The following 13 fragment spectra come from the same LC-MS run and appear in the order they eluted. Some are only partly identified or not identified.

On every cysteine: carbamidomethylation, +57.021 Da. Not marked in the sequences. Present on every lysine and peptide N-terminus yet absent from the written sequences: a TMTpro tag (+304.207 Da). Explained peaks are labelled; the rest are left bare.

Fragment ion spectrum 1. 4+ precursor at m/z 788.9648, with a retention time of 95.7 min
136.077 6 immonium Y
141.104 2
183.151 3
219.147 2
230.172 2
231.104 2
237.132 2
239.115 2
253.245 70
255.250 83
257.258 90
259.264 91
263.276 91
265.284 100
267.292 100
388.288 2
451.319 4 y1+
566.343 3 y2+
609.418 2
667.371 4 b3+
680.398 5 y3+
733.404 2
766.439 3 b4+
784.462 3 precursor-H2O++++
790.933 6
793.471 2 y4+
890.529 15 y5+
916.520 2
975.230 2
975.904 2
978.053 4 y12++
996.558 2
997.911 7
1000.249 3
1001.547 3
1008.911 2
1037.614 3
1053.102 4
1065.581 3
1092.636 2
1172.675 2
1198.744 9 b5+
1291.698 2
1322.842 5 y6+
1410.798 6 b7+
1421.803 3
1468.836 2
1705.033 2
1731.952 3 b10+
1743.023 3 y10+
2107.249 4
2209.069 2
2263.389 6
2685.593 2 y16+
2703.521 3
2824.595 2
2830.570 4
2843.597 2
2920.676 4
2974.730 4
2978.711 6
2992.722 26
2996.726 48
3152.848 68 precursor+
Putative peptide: YAQVKPDGTYVKPLNDK - 0.90
Share of listed intensity explained: 15%
Bond coverage: 12 of 16

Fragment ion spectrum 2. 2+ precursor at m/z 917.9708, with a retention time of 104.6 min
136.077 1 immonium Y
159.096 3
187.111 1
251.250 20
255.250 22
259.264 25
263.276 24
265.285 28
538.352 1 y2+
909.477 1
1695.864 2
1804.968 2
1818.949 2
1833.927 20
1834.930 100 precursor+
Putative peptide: WNGWGYNDSK - 0.60 or other - 0.40

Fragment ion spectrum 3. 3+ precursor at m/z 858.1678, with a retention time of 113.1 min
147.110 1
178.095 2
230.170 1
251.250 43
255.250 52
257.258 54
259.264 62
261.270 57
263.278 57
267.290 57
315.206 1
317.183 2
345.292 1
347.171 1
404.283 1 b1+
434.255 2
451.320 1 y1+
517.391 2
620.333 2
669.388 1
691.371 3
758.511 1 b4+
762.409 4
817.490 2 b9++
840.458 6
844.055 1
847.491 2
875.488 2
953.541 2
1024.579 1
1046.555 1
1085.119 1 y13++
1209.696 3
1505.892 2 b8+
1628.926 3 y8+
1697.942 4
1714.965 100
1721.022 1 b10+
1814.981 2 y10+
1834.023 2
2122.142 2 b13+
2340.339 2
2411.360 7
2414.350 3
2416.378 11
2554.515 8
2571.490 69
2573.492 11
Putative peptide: VIQLADKEQSNWTK - 0.90
Share of listed intensity explained: 3%
Bond coverage: 7 of 13
Looks chimeric with: EWAALGNMSK (2+, m/z 857.97): 620.333 b2+, 669.388 y3+, 691.371 b3+, 762.409 b4+, 840.458 y5+, 953.541 y6+, 1024.579 y7+, 1046.555 b7+

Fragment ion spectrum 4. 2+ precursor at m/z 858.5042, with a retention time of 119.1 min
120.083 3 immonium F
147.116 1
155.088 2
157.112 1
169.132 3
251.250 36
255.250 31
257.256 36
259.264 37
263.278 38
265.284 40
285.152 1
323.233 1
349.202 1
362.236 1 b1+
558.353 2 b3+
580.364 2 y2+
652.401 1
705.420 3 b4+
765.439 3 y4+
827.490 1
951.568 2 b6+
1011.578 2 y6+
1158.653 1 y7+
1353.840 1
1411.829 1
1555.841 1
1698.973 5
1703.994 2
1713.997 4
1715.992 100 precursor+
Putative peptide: GPVFFVNAEK - 0.90
Share of listed intensity explained: 33%
Bond coverage: 5 of 9

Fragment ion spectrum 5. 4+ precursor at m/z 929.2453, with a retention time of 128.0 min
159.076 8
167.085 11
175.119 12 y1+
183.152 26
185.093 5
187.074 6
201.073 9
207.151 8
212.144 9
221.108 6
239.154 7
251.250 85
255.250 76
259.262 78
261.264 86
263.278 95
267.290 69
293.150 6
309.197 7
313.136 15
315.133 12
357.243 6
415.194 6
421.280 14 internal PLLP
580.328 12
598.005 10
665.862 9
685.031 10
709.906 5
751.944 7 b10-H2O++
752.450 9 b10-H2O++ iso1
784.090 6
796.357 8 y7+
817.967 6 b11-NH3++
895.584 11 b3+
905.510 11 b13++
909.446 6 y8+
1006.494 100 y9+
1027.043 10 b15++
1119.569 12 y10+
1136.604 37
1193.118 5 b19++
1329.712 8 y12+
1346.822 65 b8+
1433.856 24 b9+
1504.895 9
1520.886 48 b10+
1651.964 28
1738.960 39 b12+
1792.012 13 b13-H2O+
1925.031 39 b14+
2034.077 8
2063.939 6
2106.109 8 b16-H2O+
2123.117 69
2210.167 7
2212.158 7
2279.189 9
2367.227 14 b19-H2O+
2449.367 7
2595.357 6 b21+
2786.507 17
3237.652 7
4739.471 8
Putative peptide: SKAPGSPISSMSADQASSSPLLPLNSGEFSR - 0.90
Share of listed intensity explained: 34%
Bond coverage: 14 of 30

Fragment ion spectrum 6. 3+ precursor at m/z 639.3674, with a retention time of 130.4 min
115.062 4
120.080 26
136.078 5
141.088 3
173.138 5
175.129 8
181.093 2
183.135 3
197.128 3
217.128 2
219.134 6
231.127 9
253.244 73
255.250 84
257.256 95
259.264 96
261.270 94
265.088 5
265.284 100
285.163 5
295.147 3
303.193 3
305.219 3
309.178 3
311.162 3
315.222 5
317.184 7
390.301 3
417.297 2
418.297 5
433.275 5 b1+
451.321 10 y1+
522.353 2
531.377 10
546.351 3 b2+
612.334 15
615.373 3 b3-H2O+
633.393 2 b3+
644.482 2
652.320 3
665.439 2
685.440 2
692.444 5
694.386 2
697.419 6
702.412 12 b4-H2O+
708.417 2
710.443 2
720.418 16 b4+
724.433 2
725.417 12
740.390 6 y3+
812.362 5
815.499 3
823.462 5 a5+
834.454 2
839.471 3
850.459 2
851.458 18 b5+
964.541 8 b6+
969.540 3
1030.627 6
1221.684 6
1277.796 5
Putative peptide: QLSSMLVLECK - 0.90
Share of listed intensity explained: 10%
Bond coverage: 8 of 10

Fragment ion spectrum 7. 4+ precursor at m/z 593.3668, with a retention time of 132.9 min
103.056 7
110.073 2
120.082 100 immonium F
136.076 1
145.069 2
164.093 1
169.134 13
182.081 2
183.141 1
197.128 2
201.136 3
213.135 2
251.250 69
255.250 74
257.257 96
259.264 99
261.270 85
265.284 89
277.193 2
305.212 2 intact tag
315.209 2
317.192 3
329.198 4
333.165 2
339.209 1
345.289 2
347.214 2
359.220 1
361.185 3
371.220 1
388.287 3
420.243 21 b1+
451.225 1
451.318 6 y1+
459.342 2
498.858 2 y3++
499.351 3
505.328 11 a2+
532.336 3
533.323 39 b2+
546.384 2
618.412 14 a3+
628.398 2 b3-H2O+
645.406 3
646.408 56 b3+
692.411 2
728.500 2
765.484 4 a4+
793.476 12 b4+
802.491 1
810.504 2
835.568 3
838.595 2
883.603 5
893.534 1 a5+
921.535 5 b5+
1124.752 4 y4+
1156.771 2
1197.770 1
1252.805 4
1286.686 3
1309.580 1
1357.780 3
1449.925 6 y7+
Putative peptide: DLLFQPVEQLKK - 0.99
Share of listed intensity explained: 31%
Bond coverage: 8 of 11

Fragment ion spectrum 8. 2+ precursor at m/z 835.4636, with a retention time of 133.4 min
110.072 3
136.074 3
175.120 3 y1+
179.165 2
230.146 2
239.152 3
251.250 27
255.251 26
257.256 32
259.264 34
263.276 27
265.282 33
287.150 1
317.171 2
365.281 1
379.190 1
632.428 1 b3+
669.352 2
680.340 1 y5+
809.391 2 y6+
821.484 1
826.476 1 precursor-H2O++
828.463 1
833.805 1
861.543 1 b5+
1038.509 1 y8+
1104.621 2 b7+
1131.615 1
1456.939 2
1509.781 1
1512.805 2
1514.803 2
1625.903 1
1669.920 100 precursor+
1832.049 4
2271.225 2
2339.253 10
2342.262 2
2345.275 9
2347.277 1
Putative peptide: TLLTQENPFFR - 0.90
Share of listed intensity explained: 32%
Bond coverage: 5 of 10

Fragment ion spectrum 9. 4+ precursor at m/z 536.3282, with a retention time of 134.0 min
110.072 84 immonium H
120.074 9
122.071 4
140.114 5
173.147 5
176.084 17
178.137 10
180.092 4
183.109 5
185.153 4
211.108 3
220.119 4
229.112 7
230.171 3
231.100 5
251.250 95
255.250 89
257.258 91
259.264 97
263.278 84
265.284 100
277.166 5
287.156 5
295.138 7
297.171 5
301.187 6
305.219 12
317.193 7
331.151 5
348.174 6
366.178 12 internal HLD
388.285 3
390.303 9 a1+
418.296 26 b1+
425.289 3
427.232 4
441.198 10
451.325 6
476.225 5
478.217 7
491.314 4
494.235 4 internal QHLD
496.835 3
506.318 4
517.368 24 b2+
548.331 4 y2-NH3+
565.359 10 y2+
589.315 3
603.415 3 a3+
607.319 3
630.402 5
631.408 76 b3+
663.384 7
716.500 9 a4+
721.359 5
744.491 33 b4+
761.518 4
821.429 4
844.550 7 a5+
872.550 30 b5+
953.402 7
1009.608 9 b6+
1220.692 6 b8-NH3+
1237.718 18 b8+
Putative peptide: LVNLQHLDLLNNK - 0.99
Share of listed intensity explained: 32%
Bond coverage: 8 of 12

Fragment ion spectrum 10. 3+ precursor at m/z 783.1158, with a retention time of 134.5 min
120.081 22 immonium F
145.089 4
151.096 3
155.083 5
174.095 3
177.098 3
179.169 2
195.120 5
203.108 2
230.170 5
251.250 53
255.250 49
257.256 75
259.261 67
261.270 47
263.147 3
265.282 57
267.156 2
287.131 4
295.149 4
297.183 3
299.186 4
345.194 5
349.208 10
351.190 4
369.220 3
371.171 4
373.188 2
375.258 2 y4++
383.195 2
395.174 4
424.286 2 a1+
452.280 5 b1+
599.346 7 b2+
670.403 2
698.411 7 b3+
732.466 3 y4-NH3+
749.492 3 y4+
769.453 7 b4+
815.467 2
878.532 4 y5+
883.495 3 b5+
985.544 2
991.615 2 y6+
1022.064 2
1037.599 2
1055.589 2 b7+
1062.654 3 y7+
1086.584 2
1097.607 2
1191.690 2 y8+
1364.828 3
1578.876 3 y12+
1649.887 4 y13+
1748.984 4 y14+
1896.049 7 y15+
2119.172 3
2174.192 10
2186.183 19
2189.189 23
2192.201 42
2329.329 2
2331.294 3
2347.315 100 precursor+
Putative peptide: FFVANTATEALEAAKR - 0.90
Share of listed intensity explained: 26%
Bond coverage: 11 of 15

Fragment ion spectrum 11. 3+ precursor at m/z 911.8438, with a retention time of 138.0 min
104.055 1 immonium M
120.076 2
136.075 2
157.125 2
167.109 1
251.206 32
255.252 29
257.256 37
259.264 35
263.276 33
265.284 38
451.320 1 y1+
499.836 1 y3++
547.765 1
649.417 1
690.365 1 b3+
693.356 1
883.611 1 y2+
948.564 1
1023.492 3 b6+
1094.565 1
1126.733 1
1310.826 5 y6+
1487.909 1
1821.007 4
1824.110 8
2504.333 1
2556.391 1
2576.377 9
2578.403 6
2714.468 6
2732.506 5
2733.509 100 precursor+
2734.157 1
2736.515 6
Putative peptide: QQEMMAALTDAIQDKK - 0.90
Share of listed intensity explained: 30%
Bond coverage: 6 of 15

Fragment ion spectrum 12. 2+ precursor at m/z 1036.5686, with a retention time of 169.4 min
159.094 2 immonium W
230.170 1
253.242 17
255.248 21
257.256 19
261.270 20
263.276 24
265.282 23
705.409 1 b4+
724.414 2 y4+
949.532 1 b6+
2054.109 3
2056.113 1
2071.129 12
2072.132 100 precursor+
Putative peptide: ALTDLMNWVSEGK - 0.90
Share of listed intensity explained: 43%
Bond coverage: 3 of 12

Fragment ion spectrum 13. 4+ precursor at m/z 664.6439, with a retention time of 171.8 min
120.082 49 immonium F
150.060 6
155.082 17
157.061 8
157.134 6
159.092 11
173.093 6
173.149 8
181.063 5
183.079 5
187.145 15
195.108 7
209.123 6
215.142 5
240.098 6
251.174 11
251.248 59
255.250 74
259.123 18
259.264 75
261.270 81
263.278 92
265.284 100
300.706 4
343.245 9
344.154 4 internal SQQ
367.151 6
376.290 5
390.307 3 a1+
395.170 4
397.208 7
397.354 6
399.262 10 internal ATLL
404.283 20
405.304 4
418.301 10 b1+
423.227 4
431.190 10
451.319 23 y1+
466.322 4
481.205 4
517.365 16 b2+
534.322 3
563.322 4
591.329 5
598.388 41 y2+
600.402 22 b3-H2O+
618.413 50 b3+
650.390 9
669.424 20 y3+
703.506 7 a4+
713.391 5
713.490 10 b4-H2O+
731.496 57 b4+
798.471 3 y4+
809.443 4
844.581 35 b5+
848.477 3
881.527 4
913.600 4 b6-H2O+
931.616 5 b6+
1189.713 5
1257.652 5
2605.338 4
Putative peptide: LVTLISQQATLLASNEAFK - 0.99
Share of listed intensity explained: 33%
Bond coverage: 10 of 18

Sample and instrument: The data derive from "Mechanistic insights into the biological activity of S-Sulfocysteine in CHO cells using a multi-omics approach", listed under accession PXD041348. The sample was obtained from Cricetulus griseus. The study examines how S-sulfocysteine, a cysteine derivative used in feeds, is taken up and metabolized by antibody-producing CHO-K1 GS cells during a fed-batch process. Cells fed cysteine or S-sulfocysteine were sampled over culture days for metabolomics and TMT-based proteomics. These runs are high-pH fractions of one TMT-multiplexed day-10 proteome sample. Experimental condition: run type: fraction series; strain: CHO-K1 GS; material: cells; extract: tryptic peptides, high pH reversed-phase fraction; fraction: fraction 4. Enzymatic digestion was performed using trypsin. The spectra were recorded on timsTOF Pro.